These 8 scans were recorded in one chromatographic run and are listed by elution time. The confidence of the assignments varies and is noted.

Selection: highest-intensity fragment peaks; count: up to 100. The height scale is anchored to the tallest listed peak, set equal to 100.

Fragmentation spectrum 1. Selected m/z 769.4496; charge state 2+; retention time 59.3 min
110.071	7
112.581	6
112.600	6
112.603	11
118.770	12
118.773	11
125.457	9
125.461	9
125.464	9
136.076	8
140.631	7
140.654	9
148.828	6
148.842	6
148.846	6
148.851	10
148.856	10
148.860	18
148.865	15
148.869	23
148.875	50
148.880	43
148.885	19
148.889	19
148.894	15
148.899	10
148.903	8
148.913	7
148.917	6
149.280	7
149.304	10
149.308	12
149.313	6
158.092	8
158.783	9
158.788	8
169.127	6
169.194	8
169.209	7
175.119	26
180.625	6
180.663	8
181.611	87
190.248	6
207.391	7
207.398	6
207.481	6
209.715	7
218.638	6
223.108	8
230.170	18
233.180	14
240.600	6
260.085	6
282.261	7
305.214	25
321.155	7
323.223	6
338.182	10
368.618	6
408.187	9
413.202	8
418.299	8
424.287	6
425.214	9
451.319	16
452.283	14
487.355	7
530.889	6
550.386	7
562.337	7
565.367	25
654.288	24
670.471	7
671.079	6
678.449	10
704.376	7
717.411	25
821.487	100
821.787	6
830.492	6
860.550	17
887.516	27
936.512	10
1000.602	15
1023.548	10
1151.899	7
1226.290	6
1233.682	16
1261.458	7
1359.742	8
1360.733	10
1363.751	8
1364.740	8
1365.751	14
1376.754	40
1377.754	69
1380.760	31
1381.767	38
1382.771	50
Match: (tmtpro)-PLSDLGLLSYR - 50%; (tmtpro)-PLSDLGLISYR - 50%
The I/L forms fit the peaks equally well.
Peak assignments for the first candidate:
| m/z | ion |
|---|---|
| 136.08 | imm Y |
| 158.09 | y1-NH3 |
| 175.12 | y1 |
| 305.21 | cleaved tag |
| 321.16 | y2-NH3 |
| 338.18 | y2 |
| 408.19 | y3-NH3 |
| 425.21 | y3 |
| 487.36 | a2 |
| 717.41 | b4 |
| 821.49 | y7 |
| 830.49 | b5 |
| 887.52 | b6 |
| 936.51 | y8 |
| 1000.60 | b7 |
| 1023.55 | y9 |

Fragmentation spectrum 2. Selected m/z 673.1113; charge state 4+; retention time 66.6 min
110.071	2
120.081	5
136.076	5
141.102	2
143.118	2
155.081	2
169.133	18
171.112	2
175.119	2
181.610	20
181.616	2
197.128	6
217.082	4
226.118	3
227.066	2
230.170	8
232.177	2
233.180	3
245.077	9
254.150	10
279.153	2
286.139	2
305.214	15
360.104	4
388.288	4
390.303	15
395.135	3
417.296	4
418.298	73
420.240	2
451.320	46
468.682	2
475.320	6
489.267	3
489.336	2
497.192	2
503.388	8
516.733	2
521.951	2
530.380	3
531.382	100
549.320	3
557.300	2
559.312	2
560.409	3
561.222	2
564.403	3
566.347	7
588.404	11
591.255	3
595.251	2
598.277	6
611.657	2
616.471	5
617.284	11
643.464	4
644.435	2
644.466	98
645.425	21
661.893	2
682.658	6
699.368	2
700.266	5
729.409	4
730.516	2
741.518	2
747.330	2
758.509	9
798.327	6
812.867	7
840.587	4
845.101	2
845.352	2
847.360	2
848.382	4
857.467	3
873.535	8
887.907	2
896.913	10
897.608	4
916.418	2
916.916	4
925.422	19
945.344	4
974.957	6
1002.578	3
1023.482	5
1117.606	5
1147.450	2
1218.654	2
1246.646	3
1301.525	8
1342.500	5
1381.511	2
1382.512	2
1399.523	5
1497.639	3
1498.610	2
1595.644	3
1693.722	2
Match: (tmtpro)-LILPVGPAGGNQMLEQYDK(tmtpro), carrying a calcium ion in place of two protons (+37.947 Da) at an undetermined site - 90%
Taxon: Homo sapiens
Peak assignments:
| m/z | ion |
|---|---|
| 136.08 | imm Y |
| 155.08 | int. GP |
| 169.13 | int. PV-CO |
| 197.13 | int. PV |
| 226.12 | int. GPA |
| 254.15 | int. PVG |
| 305.21 | cleaved tag |
| 390.30 | a1 |
| 418.30 | b1 |
| 451.32 | y1 |
| 503.39 | a2 |
| 531.38 | b2 |
| 549.32 | y2-NH3 |
| 566.35 | y2 |
| 616.47 | a3 |
| 644.47 | b3 |
| 729.41 | y3 |
| 741.52 | b4 |
| 747.33 | y9-NH3²⁺ |
| 812.87 | y11²⁺ |
| 840.59 | b5 |
| 848.38 | y12²⁺ |
| 857.47 | y4 |
| 887.91 | y13-H2O²⁺ |
| 896.91 | y13²⁺ |
| 897.61 | b6 |
| 916.42 | y14-H2O²⁺ |
| 916.92 | y14-NH3²⁺ |
| 925.42 | y14²⁺ |
| 974.96 | y15²⁺ |
| 1023.48 | y16²⁺ |

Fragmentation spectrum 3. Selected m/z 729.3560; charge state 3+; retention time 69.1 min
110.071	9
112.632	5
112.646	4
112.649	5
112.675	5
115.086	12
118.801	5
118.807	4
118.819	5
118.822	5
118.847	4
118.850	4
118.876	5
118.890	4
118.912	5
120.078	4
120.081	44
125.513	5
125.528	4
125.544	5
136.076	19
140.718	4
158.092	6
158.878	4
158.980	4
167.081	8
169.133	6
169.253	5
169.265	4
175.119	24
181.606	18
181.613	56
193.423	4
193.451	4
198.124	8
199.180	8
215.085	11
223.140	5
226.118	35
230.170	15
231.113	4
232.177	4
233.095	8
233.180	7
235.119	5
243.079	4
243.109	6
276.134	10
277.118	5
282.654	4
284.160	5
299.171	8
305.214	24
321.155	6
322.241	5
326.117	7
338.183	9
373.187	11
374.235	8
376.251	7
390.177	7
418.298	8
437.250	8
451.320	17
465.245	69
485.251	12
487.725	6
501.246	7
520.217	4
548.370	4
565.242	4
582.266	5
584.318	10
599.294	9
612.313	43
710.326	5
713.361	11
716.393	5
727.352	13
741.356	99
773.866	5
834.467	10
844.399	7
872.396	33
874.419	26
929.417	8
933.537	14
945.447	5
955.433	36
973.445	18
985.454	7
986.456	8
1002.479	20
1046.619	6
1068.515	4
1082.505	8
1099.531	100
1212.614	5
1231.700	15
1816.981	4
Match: (tmtpro)-C(cam)FEMTIPQFQNFYR at M+1 - 99%
Mods: a TMTpro tag on the N-terminus and carbamidomethylation on C1
Monoisotopic mass: 2184.0457 Da
Share of listed intensity explained: 65%
Taxon: Homo sapiens
Peak assignments:
| m/z | ion |
|---|---|
| 120.08 | imm F |
| 136.08 | imm Y |
| 158.09 | y1-NH3 |
| 175.12 | y1 |
| 198.12 | int. PQ-CO |
| 215.09 | int. MT-H2O |
| 226.12 | int. PQ |
| 233.10 | int. MT |
| 243.11 | int. QN |
| 276.13 | int. QF |
| 277.12 | int. FE |
| 305.21 | cleaved tag |
| 321.16 | y2-NH3 |
| 338.18 | y2 |
| 373.19 | int. PQF |
| 390.18 | int. FQN |
| 437.25 | a1 |
| 465.25 | b1 |
| 485.25 | y3 |
| 501.25 | int. PQFQ |
| 582.27 | y4-NH3 |
| 584.32 | a2 |
| 599.29 | y4 |
| 612.31 | b2 |
| 710.33 | y5-NH3 |
| 713.36 | a3 |
| 727.35 | y5 |
| 741.36 | b3 |
| 844.40 | a4 |
| 872.40 | b4 |
| 874.42 | y6 |
| 945.45 | a5 |
| 955.43 | b5-H2O |
| 973.45 | b5 |
| 985.45 | y7-NH3 |
| 986.46 | y7-NH3 13C |
| 1002.48 | y7 |
| 1068.52 | b6-H2O |
| 1082.51 | y8-NH3 |
| 1099.53 | y8 |
| 1212.61 | y9 |

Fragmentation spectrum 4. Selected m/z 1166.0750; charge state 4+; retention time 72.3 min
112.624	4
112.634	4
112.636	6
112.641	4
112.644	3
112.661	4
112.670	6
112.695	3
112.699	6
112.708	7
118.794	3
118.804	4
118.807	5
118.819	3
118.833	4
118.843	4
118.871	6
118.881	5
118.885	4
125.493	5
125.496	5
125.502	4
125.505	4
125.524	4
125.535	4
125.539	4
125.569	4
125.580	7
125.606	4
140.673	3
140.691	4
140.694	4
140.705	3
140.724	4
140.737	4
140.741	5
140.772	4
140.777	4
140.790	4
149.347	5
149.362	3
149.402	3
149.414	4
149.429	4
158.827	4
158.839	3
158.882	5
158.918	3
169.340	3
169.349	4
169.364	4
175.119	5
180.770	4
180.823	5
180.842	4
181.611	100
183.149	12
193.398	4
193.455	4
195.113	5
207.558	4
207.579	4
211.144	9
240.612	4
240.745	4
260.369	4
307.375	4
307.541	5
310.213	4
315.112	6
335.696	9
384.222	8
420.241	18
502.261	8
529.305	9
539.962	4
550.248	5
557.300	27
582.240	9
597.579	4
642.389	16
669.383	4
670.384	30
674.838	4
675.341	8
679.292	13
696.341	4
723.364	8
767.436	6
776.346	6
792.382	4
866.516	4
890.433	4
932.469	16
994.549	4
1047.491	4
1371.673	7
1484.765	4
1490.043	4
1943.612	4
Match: (tmtpro)-DHLPPPEEEPLVLMC(cam)GPPPMIQYAC(cam)LPNLDHVGHPTER at M+1 - 85%; anything else - 15%
Mods: a TMTpro tag on the N-terminus, carbamidomethylation on C15 and carbamidomethylation on C25
Monoisotopic mass: 4659.2707 Da
Share of listed intensity explained: 35%
Taxon: Homo sapiens
Peak assignments:
| m/z | ion |
|---|---|
| 175.12 | y1 |
| 310.21 | int. PLV |
| 315.11 | int. C(cam)GP |
| 335.70 | b3²⁺ |
| 384.22 | b4²⁺ |
| 420.24 | b1 |
| 502.26 | y4 |
| 529.31 | a2 |
| 550.25 | int. PPPEE |
| 557.30 | b2 |
| 582.24 | int. PPEEE |
| 642.39 | a3 |
| 670.38 | b3 |
| 674.84 | b9²⁺ |
| 675.34 | b9²⁺ 13C |
| 679.29 | int. PPPEEE |
| 696.34 | y6 |
| 723.36 | b10²⁺ |
| 767.44 | b4 |
| 932.47 | y8 |
| 1047.49 | y9 |
| 1371.67 | y12 |
| 1484.77 | y13 |

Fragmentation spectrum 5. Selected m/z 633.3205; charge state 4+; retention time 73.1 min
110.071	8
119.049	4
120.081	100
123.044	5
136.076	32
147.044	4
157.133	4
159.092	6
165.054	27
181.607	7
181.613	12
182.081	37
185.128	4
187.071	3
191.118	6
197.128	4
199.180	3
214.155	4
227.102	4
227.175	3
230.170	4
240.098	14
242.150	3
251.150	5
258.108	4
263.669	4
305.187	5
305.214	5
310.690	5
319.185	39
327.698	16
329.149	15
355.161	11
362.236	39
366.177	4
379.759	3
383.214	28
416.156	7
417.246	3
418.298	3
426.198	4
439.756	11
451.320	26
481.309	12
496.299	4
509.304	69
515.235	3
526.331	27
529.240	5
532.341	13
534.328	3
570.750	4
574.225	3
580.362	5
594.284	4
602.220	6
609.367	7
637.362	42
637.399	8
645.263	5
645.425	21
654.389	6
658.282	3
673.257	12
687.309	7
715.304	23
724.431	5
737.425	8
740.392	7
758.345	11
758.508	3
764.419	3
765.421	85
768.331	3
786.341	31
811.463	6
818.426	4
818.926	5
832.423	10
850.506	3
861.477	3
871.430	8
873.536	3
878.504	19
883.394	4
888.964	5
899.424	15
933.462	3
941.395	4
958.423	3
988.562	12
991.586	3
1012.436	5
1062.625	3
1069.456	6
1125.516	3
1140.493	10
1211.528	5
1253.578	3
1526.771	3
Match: (tmtpro)-GFQQILAGEYDHLPEQAFY - 99%
Mods: a TMTpro tag on the N-terminus
Monoisotopic mass: 2529.2501 Da
Share of listed intensity explained: 52%
Taxon: Homo sapiens
Peak assignments:
| m/z | ion |
|---|---|
| 110.07 | imm H |
| 120.08 | imm F |
| 136.08 | imm Y |
| 157.13 | int. LA-CO |
| 182.08 | y1 |
| 185.13 | int. LA |
| 187.07 | int. GE |
| 199.18 | int. IL-CO |
| 214.16 | int. QI-CO |
| 227.10 | int. PE |
| 227.18 | int. IL |
| 240.10 | int. EQ-H2O |
| 242.15 | int. QI |
| 251.15 | int. HL |
| 258.11 | int. EQ |
| 305.21 | cleaved tag |
| 329.15 | y2 |
| 355.16 | int. PEQ |
| 362.24 | b1 |
| 366.18 | int. DHL |
| 416.16 | int. YDH |
| 426.20 | int. PEQA |
| 481.31 | a2 |
| 509.30 | b2 |
| 529.24 | int. YDHL |
| 609.37 | a3 |
| 637.36 | b3 |
| 737.43 | a4 |
| 765.42 | b4 |
| 832.42 | b12²⁺ |
| 850.51 | a5 |
| 861.48 | b5-NH3 |
| 878.50 | b5 |
| 888.96 | b13²⁺ |
| 991.59 | b6 |
| 1062.63 | b7 |
| 1526.77 | b11 |

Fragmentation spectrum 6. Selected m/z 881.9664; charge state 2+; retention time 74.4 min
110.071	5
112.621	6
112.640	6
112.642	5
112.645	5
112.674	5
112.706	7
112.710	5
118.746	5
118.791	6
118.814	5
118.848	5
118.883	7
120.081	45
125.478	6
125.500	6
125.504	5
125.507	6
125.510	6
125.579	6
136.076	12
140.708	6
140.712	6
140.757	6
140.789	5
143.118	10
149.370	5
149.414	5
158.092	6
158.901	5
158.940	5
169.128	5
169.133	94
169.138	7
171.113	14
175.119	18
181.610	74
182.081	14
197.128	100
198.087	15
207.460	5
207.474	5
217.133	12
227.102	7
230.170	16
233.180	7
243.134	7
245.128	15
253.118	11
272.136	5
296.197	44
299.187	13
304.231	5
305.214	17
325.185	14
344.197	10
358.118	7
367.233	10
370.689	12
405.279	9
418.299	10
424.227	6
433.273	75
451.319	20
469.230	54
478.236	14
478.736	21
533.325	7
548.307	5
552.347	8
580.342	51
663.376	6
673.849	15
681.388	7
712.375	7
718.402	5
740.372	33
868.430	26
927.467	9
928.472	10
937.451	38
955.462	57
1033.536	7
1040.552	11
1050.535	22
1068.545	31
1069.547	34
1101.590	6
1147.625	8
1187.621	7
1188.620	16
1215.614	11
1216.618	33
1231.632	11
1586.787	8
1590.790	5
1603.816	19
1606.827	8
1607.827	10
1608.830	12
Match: (tmtpro)-QFC(cam)QSLFPVVAY - 99%
Mods: a TMTpro tag on the N-terminus and carbamidomethylation on C3
Monoisotopic mass: 1761.9085 Da
Share of listed intensity explained: 40%
Taxon: Homo sapiens
Peak assignments:
| m/z | ion |
|---|---|
| 120.08 | imm F |
| 136.08 | imm Y |
| 182.08 | y1 |
| 253.12 | y2 |
| 296.20 | int. PVV |
| 305.21 | cleaved tag |
| 344.20 | int. FPV |
| 367.23 | int. PVVA |
| 405.28 | a1 |
| 433.27 | b1 |
| 548.31 | y5 |
| 552.35 | a2 |
| 580.34 | b2 |
| 712.38 | a3 |
| 740.37 | b3 |
| 868.43 | b4 |
| 927.47 | a5 |
| 928.47 | a5 13C |
| 937.45 | b5-H2O |
| 955.46 | b5 |
| 1040.55 | a6 |
| 1050.54 | b6-H2O |
| 1068.55 | b6 |
| 1069.55 | b6 13C |
| 1187.62 | a7 |
| 1215.61 | b7 |

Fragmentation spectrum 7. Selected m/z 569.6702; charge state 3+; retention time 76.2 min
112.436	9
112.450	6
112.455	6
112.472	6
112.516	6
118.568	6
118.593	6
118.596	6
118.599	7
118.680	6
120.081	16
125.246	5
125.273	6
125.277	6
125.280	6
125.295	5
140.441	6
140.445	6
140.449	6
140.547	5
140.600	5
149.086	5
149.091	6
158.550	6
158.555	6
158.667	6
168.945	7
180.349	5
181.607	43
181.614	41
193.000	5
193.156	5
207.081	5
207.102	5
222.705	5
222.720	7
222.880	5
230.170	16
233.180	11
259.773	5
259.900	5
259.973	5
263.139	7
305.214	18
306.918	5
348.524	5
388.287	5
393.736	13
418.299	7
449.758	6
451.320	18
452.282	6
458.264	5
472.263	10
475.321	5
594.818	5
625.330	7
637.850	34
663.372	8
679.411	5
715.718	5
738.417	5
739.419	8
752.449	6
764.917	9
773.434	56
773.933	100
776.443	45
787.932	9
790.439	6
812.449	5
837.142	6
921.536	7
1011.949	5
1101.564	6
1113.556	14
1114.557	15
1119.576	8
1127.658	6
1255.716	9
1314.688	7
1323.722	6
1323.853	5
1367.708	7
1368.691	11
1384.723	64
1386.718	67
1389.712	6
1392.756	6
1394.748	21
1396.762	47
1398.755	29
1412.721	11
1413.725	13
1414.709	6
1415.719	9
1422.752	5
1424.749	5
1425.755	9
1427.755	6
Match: (tmtpro)-FGAVLEALEK(tmtpro) with a sodium ion in place of a proton (+21.982 Da) (unlocalised) - 25%; anything else - 75%
Peak assignments:
| m/z | ion |
|---|---|
| 120.08 | imm F |
| 305.21 | cleaved tag |
| 393.74 | y4²⁺ |
| 451.32 | y1 |
| 452.28 | b1 |
| 679.41 | b4 |
| 921.54 | b6 |
| 1127.66 | y7 |
| 1255.72 | y9 |

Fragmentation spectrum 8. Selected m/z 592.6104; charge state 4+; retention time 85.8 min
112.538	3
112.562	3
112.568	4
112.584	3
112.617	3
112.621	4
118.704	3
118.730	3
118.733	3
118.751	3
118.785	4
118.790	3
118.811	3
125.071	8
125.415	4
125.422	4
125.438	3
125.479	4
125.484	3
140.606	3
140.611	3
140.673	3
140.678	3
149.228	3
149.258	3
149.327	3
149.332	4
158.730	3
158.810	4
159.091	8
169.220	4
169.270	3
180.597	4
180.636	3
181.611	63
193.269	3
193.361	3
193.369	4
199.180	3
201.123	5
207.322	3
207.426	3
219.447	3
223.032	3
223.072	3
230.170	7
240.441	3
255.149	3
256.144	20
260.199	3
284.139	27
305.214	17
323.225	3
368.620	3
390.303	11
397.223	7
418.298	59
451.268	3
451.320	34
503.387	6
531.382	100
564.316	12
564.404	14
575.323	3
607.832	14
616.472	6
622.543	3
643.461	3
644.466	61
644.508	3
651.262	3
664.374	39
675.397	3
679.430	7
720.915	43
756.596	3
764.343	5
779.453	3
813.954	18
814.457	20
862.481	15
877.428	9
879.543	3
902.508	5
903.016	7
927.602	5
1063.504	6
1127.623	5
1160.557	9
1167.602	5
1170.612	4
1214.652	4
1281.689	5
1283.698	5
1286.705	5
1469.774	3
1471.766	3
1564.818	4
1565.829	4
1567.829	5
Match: (tmtpro)-ILIPWLLSPESLDIK(tmtpro) with a sodium ion in place of a proton (+21.982 Da); the site is not settled - 90%
Taxon: Homo sapiens
Peak assignments:
| m/z | ion |
|---|---|
| 159.09 | imm W |
| 201.12 | int. LS |
| 256.14 | int. PW-CO |
| 284.14 | int. PW |
| 305.21 | cleaved tag |
| 390.30 | a1 |
| 397.22 | int. IPW |
| 418.30 | b1 |
| 451.32 | y1 |
| 503.39 | a2 |
| 531.38 | b2 |
| 564.32 | y7²⁺ |
| 564.40 | y2 |
| 607.83 | y8²⁺ |
| 616.47 | a3 |
| 644.47 | b3 |
| 664.37 | y9²⁺ |
| 679.43 | y3 |
| 720.92 | y10²⁺ |
| 813.95 | y11²⁺ |
| 814.46 | y11²⁺ 13C |
| 862.48 | y12²⁺ |
| 879.54 | y5 |
| 927.60 | b5 |
| 1127.62 | y7 |
| 1214.65 | y8 |

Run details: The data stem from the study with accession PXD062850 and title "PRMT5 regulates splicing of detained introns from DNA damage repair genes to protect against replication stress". Species: Homo sapiens. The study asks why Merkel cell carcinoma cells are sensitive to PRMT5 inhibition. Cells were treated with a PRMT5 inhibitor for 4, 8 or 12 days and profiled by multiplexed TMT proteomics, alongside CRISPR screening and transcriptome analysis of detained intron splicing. Sample details: material: Merkel cell carcinoma cells. The protease used was trypsin. Spectra from Orbitrap Eclipse, fragmentation method HCD.